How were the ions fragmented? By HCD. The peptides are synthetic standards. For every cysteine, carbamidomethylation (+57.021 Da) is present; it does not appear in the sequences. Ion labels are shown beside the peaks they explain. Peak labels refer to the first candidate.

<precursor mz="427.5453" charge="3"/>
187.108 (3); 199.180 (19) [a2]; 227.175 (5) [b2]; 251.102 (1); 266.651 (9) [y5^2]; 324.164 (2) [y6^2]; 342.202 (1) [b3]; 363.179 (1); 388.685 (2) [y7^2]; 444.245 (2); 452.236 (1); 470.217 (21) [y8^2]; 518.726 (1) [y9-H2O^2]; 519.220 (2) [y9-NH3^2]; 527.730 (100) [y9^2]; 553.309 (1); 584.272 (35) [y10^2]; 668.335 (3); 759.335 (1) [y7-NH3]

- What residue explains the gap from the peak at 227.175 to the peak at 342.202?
  Subtraction gives 115.027, which matches the residue mass of aspartate (D) (115.027).

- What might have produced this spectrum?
  LLDYEDGRGSR [99%]